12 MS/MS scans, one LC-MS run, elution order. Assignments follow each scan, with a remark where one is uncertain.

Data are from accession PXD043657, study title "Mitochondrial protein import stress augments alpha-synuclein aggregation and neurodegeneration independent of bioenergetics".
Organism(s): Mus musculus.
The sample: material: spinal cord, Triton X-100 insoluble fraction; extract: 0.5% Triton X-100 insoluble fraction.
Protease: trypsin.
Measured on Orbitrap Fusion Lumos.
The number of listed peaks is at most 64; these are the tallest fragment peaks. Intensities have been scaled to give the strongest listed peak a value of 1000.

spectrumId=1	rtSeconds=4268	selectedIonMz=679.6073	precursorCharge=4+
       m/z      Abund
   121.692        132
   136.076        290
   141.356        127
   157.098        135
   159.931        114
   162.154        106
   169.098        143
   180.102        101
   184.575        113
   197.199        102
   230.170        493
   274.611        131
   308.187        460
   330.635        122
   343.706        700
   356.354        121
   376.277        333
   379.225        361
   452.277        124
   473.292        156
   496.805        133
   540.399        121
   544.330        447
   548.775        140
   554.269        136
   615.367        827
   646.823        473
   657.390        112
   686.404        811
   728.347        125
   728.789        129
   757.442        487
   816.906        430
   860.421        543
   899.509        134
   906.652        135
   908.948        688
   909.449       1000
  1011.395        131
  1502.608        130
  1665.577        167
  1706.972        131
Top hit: (tmt)-AATAAAAAAPSGGGGGGEEERLEEK(tmt)
ID confidence: 90%
Monoisotopic mass: 2714.3877 Da | Share of listed intensity explained: 56% | Neutral mass: 2714.400 Da
Identified fragments:
y1: 376.277
y5(2+): 452.277
y14(2+): 816.906
y15(2+): 860.421
y16(2+): 908.948
b3: 473.292
b4: 544.330
b5: 615.367
b6: 686.404
b7: 757.442
b9: 899.509
int. AP: 169.098
tag ion: 230.170
y16(2+) isotope: 909.449

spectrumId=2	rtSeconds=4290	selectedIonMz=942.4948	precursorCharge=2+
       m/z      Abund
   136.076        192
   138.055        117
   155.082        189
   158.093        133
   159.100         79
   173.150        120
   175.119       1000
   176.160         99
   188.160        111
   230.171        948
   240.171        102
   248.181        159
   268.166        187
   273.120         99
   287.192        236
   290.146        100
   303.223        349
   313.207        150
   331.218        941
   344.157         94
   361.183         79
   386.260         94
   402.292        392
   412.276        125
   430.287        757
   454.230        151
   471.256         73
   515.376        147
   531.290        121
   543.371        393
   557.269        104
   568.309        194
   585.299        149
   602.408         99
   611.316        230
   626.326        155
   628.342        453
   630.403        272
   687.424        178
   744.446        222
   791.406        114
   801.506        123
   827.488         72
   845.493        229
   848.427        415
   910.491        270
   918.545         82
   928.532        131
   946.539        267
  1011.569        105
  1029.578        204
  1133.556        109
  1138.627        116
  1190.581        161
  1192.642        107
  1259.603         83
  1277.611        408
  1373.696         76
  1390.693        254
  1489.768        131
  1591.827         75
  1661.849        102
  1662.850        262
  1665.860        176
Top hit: (tmt)-TVLSGGTTM(ox)YPGIADR
ID confidence: 50%
Other possibilities: (tmt)-TVLSGGTTM(ox)YPGLADR (50%)
The sequence fits with Ile and with Leu.
Neutral mass: 1882.975 Da
Identified fragments under the best match:
y1: 175.119
y2: 290.146
y3: 361.183
y5: 531.290
y6: 628.342
y7: 791.406
b1: 331.218
b2: 430.287
b3: 543.371
b4: 630.403
b5: 687.424
b6: 744.446
b7: 845.493
b8: 946.539
y1-NH3: 158.093
y2-NH3: 273.120
y3-NH3: 344.157
y6-NH3: 611.316
y11-CH4SO: 1133.556
y12-CH4SO: 1190.581
y13-CH4SO: 1277.611
y14-CH4SO: 1390.693
y15-CH4SO: 1489.768
b2-H2O: 412.276
b7-H2O: 827.488
b8-H2O: 928.532
b9-CH4SO: 1029.578
b10-CH4SO: 1192.642
a1: 303.223
a2: 402.292
a3: 515.376
a4: 602.408
a8: 918.545
parent-CH4SO(2+): 910.491
int. PG: 155.082
int. PGI: 268.166
int. PGIAD: 454.230
immonium Y: 136.076
tag ion: 230.171

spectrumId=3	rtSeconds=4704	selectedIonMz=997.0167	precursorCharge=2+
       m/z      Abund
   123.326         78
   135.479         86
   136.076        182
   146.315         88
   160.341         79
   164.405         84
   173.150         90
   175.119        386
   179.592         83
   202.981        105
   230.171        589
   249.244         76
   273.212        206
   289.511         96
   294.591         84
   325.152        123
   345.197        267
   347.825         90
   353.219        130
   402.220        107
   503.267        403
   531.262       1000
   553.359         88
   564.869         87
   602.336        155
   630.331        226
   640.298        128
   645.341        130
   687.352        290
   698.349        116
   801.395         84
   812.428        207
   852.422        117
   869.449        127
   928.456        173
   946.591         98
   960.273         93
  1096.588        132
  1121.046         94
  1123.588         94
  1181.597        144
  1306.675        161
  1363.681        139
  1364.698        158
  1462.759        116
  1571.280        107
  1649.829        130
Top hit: (tmt)-DGEVGPSGPVGPP(ox)GLAGER
ID confidence: 75%
Other possibilities: other (25%)
Neutral mass: 1992.019 Da
Identified fragments:
y1: 175.119
y8: 812.428
y9: 869.449
y14: 1306.675
y16: 1462.759
b1: 345.197
b2: 402.220
b3: 531.262
b4: 630.331
b5: 687.352
b8: 928.456
b11: 1181.597
y7-NH3: 698.349
y9-NH3: 852.422
a3: 503.267
a4: 602.336
int. GPP(ox)G: 325.152
tag ion: 230.171

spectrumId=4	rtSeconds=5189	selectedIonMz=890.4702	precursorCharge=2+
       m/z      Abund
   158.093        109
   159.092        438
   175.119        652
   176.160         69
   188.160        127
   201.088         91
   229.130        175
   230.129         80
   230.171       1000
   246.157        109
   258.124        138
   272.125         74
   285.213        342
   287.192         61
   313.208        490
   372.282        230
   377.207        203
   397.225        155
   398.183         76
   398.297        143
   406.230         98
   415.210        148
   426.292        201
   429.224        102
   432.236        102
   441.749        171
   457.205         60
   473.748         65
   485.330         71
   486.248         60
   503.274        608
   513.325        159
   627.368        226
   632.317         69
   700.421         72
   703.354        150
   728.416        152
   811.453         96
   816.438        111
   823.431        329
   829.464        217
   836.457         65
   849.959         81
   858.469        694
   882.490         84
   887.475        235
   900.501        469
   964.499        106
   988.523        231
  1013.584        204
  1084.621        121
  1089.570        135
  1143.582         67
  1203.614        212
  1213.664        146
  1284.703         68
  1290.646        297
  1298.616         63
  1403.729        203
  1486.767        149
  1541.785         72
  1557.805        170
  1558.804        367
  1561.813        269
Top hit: (tmt)-M(ox)LSNTTAIAEAWAR
ID confidence: 99%
Monoisotopic mass: 1778.9188 Da | Share of listed intensity explained: 64% | Neutral mass: 1778.926 Da
Identified fragments:
y1: 175.119
y2: 246.157
y3: 432.236
y4: 503.274
y5: 632.317
y6: 703.354
y7: 816.438
y8: 887.475
y9: 988.523
y10: 1089.570
y11: 1203.614
y12: 1290.646
y13: 1403.729
b1: 377.207
b7: 964.499
y1-NH3: 158.093
y2-NH3: 229.130
y3-NH3: 415.210
y4-NH3: 486.248
b2-CH4SO: 426.292
b3-CH4SO: 513.325
b4-CH4SO: 627.368
b5-CH4SO: 728.416
b6-CH4SO: 829.464
b7-CH4SO: 900.501
b8-CH4SO: 1013.584
b9-CH4SO: 1084.621
b10-CH4SO: 1213.664
b11-CH4SO: 1284.703
parent-CH4SO(2+): 858.469
int. AEA: 272.125
immonium W: 159.092
tag ion: 230.171

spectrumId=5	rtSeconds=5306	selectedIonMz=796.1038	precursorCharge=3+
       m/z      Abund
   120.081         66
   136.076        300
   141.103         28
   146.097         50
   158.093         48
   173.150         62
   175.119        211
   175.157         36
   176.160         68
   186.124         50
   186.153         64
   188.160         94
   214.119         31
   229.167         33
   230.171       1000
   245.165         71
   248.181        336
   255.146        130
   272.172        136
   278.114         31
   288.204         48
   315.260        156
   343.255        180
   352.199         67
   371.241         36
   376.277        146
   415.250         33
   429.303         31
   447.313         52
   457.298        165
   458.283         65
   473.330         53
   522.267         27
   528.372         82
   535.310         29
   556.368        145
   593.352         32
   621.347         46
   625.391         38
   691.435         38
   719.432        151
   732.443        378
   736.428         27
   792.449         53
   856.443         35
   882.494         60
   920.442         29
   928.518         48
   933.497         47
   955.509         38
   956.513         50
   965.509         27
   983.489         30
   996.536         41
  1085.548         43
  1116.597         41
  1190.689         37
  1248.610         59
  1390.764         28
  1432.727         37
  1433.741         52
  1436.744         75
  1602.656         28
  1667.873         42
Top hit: (tmt)-INVYYNE(cam)AAGNK(tmt)YVPR
ID confidence: 25%
Other possibilities: other (75%)
Neutral mass: 2385.290 Da
Identified fragments:
y1: 175.119
y2: 272.172
y3: 371.241
y3(2+): 186.124
y10: 1390.764
y12: 1667.873
y14(2+): 965.509
b1: 343.255
b2: 457.298
b3: 556.368
b4: 719.432
b5: 882.494
b6: 996.536
y1-NH3: 158.093
y2-NH3: 255.146
a1: 315.260
a2: 429.303
a3: 528.372
a4: 691.435
immonium Y: 136.076
tag ion: 230.171

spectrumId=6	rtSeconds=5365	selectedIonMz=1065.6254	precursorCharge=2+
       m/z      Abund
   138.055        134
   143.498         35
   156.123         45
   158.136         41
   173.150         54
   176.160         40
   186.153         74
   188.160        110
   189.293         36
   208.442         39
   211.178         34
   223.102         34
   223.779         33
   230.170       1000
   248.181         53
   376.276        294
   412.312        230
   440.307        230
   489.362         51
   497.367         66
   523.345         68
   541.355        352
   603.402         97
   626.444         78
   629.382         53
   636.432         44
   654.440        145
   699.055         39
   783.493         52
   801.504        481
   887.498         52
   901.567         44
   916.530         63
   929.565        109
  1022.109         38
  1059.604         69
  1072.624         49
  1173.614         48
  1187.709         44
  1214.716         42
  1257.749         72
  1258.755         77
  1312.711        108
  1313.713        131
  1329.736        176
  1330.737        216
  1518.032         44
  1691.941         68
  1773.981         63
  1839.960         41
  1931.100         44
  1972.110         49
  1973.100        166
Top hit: (tmt)-PITIFQERDPTNIK(tmt)
ID confidence: 99%
Monoisotopic mass: 2129.2250 Da | Share of listed intensity explained: 69% | Neutral mass: 2129.236 Da
Identified fragments:
y1: 376.276
y2: 489.362
y3: 603.402
y6: 916.530
y7: 1072.624
b2: 440.307
b3: 541.355
b4: 654.440
b5: 801.504
b6: 929.565
b8: 1214.716
b9: 1329.736
b3-H2O: 523.345
b4-H2O: 636.432
b5-H2O: 783.493
b9-NH3: 1312.711
a2: 412.312
a4: 626.444
a6: 901.567
tag ion: 230.170
b9-NH3 isotope: 1313.713
b9 isotope: 1330.737

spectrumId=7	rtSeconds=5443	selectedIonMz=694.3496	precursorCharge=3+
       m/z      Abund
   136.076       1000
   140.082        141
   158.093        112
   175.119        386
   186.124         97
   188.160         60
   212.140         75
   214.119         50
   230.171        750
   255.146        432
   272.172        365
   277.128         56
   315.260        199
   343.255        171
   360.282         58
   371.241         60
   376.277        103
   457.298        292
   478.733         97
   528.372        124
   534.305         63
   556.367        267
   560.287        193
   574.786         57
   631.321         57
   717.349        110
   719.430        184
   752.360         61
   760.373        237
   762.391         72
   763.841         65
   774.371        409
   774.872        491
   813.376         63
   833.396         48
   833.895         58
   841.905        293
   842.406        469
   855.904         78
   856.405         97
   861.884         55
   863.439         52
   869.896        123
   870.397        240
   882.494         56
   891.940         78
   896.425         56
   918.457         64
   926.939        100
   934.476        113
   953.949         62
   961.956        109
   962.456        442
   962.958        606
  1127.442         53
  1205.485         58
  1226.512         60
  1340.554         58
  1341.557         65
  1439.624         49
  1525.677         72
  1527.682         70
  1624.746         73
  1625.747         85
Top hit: (tmt)-INVYYNEATGGNYVPR plus a sodium ion in place of a proton (+21.982 Da), site not determined
ID confidence: 90%
Protein's organism: Mus musculus | Neutral mass: 2080.027 Da
Identified fragments:
y1: 175.119
y2: 272.172
y3: 371.241
y3(2+): 186.124
y4: 534.305
y7: 762.391
y8: 863.439
y9: 934.476
y13: 1525.677
y14: 1624.746
y15(2+): 869.896
b1: 343.255
b2: 457.298
b3: 556.367
b4: 719.430
b5: 882.494
y1-NH3: 158.093
y2-NH3: 255.146
y5-NH3: 631.321
a1: 315.260
a3: 528.372
int. NV: 214.119
immonium Y: 136.076
tag ion: 230.171
y15(2+) isotope: 870.397
y14 isotope: 1625.747

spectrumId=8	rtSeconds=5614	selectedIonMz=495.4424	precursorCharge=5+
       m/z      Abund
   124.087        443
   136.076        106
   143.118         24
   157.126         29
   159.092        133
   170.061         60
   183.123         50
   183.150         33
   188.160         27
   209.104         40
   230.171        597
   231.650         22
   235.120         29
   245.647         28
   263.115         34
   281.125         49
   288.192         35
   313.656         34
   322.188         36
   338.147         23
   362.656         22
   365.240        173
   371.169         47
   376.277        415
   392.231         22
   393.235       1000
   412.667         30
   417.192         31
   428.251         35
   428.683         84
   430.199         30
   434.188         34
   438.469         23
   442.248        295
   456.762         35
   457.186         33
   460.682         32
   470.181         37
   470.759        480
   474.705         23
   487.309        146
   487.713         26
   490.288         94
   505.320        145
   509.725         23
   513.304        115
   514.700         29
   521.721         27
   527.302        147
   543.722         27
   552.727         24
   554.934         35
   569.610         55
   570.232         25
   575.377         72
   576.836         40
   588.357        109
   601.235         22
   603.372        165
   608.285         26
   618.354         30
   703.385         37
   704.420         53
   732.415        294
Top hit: (tmt)-YPIEHGIITNWDDM(ox)EK(tmt) with a calcium ion in place of two protons (+37.947 Da); the site is not settled
ID confidence: 75%
Other possibilities: (tmt)-YPIEHGIITNW(ox)DDMEK(tmt) + a calcium ion in place of two protons (+37.947 Da) (site open) (15%)
The fragments leave the site open.
Neutral mass: 2472.176 Da
Identified fragments under the best match:
y1: 376.277
y2: 505.320
y5(2+): 460.682
b1: 393.235
b2: 490.288
b3: 603.372
b4: 732.415
b8(2+): 576.836
y2-H2O: 487.309
y3-CH4SO: 588.357
y5-CH4SO(2+): 428.683
b9-H2O(2+): 618.354
a1: 365.240
a3: 575.377
a4: 704.420
immonium Y: 136.076
immonium W: 159.092
tag ion: 230.171

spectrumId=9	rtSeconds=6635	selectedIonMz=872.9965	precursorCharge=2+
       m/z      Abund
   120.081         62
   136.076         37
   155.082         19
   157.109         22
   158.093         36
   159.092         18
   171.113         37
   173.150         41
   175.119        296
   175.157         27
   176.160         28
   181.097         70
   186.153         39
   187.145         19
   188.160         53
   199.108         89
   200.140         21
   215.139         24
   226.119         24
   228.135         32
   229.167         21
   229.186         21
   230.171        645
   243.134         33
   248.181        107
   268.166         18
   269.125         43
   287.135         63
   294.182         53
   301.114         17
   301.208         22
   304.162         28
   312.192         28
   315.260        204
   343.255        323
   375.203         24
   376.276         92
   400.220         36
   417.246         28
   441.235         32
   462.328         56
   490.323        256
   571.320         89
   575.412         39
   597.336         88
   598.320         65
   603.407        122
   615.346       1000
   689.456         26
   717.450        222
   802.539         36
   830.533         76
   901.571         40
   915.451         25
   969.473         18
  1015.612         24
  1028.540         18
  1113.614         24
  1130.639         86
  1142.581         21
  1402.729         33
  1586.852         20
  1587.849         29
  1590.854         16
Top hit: (tmt)-LFLNLANDPTIER
ID confidence: 99%
Monoisotopic mass: 1743.9722 Da | Share of listed intensity explained: 85% | Neutral mass: 1743.978 Da
Identified fragments:
y1: 175.119
y2: 304.162
y3: 417.246
y5: 615.346
y8: 915.451
y9: 1028.540
y10: 1142.581
y12: 1402.729
b1: 343.255
b2: 490.323
b3: 603.407
b4: 717.450
b5: 830.533
b6: 901.571
b7: 1015.612
b8: 1130.639
y1-H2O: 157.109
y1-NH3: 158.093
y2-NH3: 287.135
y3-NH3: 400.220
y5-H2O: 597.336
y5-NH3: 598.320
b8-NH3: 1113.614
a1: 315.260
a2: 462.328
a3: 575.412
a4: 689.456
a5: 802.539
int. PT-CO: 171.113
int. PT-H2O: 181.097
int. TI-CO: 187.145
int. PT: 199.108
int. LN-CO: 200.140
int. TI: 215.139
int. LN: 228.135
int. IE: 243.134
int. PTI-H2O: 294.182
int. AND: 301.114
int. PTI: 312.192
int. FLN: 375.203
int. PTIE: 441.235
immonium F: 120.081
tag ion: 230.171

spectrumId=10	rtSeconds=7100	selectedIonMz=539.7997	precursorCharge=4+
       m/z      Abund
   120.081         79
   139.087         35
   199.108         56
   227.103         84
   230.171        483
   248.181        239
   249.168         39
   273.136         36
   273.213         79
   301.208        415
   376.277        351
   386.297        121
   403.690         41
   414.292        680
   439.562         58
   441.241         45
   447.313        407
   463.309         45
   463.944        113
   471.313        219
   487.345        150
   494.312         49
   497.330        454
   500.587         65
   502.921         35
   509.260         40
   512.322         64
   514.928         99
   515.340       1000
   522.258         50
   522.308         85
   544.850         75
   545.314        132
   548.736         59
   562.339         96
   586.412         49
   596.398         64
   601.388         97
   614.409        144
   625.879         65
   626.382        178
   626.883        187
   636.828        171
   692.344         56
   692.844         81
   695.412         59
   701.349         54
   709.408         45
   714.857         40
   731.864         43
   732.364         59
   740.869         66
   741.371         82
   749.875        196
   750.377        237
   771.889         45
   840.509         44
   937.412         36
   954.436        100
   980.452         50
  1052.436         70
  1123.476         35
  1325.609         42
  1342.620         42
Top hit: no confident match
Neutral mass: 2155.170 Da

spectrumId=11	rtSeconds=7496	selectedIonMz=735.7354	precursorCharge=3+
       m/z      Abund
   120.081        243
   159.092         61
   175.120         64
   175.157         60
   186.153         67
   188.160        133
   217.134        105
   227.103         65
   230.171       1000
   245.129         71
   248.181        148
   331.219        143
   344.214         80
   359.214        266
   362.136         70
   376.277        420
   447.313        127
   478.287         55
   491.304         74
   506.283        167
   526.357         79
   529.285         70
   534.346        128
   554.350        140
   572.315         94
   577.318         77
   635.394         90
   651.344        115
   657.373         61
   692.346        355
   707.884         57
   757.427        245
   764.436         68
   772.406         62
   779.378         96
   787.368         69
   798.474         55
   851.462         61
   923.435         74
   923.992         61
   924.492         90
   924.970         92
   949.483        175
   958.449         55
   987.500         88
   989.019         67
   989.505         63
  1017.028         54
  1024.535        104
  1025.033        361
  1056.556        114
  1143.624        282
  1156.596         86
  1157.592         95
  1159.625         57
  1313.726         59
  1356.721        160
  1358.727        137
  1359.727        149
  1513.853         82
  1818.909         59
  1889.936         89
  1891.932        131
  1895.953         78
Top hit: (tmt)-EFADSLGIPFLETSAK(tmt), carrying a sodium ion in place of a proton (+21.982 Da) at an undetermined site
ID confidence: 90%
Protein's organism: Mus musculus | Neutral mass: 2204.184 Da
Identified fragments:
y1: 376.277
y2: 447.313
y3: 534.346
y4: 635.394
y8: 1143.624
y8(2+): 572.315
y10: 1313.726
y10(2+): 657.373
y12: 1513.853
y12(2+): 757.427
y15(2+): 923.992
b1: 359.214
b2: 506.283
b3: 577.318
b4: 692.346
b5: 779.378
b7: 949.483
b9: 1159.625
a1: 331.219
a2: 478.287
int. PF-CO: 217.134
int. PF: 245.129
immonium F: 120.081
tag ion: 230.171
y15(2+) isotope: 924.492

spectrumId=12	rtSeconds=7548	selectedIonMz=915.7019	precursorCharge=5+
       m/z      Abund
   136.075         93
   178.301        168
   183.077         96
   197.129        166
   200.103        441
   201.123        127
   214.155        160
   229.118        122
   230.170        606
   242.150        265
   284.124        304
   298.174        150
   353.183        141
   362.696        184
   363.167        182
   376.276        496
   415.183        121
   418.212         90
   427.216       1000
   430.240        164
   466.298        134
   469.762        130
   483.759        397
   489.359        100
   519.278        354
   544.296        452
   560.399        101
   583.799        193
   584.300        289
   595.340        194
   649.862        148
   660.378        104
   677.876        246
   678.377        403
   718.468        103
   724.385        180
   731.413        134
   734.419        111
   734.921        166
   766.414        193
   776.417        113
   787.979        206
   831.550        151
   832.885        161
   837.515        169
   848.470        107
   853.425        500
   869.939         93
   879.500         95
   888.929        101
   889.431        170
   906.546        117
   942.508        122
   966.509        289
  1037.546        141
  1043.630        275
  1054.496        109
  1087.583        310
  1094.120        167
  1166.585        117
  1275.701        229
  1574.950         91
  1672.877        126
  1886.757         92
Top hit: (tmt)-VHEEEIAELQAQIQYAQISVEM(ox)DVSSK(tmt)PDLSAALK(tmt) selected as M+1
ID confidence: 85%
Other possibilities: other (15%)
Monoisotopic mass: 4572.4242 Da | Share of listed intensity explained: 60% | Protein's organism: Mus musculus | Neutral mass: 4573.473 Da (M+1 peak)
Identified fragments:
y1: 376.276
y2: 489.359
y3: 560.399
y5: 718.468
y6: 831.550
y8: 1043.630
y11: 1574.950
y11(2+): 787.979
y12(2+): 837.515
b2: 466.298
b3: 595.340
b3(2+): 298.174
b4: 724.385
b4(2+): 362.696
b5: 853.425
b5(2+): 427.216
b6: 966.509
b6(2+): 483.759
b7: 1037.546
b7(2+): 519.278
b8: 1166.585
b8(2+): 583.799
b5-H2O(2+): 418.212
int. QA: 200.103
int. IS: 201.123
int. LQ-CO: 214.155
int. VE: 229.118
int. LQ: 242.150
int. QYA: 363.167
immonium Y: 136.075
tag ion: 230.170
b8(2+) isotope: 584.300